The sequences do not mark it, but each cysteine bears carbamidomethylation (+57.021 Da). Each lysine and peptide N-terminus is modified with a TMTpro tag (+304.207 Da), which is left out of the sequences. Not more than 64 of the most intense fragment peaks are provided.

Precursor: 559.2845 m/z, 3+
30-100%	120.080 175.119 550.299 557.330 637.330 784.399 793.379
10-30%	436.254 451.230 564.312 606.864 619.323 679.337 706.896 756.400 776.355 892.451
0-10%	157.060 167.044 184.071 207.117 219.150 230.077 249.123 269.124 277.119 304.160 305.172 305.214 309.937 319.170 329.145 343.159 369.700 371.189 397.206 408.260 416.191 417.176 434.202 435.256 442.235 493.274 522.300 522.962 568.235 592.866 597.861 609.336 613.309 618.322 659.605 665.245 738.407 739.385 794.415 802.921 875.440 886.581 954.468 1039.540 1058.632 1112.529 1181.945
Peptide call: MNSFVNDIFER
Confidence: almost certain, 99%
Modified residues: only the fixed ones
Backbone bonds with an ion: 10 of 10
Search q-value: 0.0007
Precursor neutral mass: 1674.832 Da
Order not shown by the fragments: none
Marked peaks:
- 120.080: imm F
- 637.330: b(3)
- 793.379: y(6)
- 550.299: b(2)
- 175.119: y(1)
- 784.399: b(4)
- 892.451: y(7)
- 564.312: y(4)
- 436.254: b(1)
- 451.230: y(3)
- 619.323: b(3)-H2O
- 679.337: y(5)
- 756.400: a(4)
- 776.355: y(6)-NH3
- 343.159: internal-NDI
- 609.336: a(3)
- 249.123: internal-FE-CO
- 329.145: internal-VND
- 230.077: internal-ND
- 434.202: y(3)-NH3
- 408.260: a(1)
- 277.119: internal-FE
- 522.300: a(2)
- 304.160: y(2)
- 305.214: tag ion
- 1112.529: b(7)

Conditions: Biological source: Homo sapiens. Recorded for this sample: run type: fraction series; material: spinal cord tissue; extract: high-pH reversed-phase peptide fraction; fraction: 87. Digestion of the proteins employed trypsin. Precursors were fragmented using HCD; instrument: Orbitrap Astral.